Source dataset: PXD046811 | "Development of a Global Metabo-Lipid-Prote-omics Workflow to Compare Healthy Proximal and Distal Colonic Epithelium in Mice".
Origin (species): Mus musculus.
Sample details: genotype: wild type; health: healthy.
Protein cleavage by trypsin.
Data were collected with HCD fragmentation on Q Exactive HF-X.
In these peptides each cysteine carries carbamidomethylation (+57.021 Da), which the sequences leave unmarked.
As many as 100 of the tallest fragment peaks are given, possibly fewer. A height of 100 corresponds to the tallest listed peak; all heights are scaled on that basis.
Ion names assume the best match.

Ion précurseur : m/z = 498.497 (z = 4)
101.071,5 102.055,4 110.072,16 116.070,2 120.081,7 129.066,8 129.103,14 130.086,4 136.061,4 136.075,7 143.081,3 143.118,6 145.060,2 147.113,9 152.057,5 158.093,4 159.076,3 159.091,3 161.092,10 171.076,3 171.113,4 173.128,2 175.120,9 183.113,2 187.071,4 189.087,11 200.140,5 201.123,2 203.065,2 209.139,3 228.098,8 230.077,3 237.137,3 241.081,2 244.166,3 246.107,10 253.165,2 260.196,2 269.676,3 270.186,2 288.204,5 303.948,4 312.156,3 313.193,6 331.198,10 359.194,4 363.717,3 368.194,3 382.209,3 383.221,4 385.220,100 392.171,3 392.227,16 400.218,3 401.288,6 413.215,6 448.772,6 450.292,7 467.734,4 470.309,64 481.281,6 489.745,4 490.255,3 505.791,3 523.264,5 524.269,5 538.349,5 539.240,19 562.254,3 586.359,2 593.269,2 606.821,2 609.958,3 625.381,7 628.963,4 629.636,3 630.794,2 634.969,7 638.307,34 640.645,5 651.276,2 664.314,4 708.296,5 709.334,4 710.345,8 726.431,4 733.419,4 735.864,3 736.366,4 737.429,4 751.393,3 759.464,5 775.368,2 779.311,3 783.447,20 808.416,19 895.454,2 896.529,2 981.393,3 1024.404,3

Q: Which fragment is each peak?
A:
mz,ion
101.071,a2
102.055,imm(E)
110.072,imm(H)
129.066,b2
136.075,imm(Y)
158.093,y1-NH3
175.120,y1
228.098,int. GTS-H2O
246.107,int. GTS
269.676,y4^2+
288.204,y2
313.193,y5^2+
359.194,int. LGTS
363.717,y6^2+
383.221,y7-H2O^2+
392.227,y7^2+
401.288,y3
448.772,y8^2+
505.791,y9^2+
538.349,y4
606.821,y11^2+
625.381,y5
640.645,y17^3+
664.314,b6
726.431,y6
783.447,y7
896.529,y8
981.393,b9

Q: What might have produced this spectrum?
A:
1. AGSRYEDSN(+0.98)NLGTSHLLR	0.95

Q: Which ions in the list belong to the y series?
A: y1, y2, y3, y4, y5, y6, y7, y8, y9, y11 and y17.

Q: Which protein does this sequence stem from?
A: Cytochrome b-c1 complex subunit 2, mitochondrial (Uqcrc2, Q9DB77), residues 67 to 84.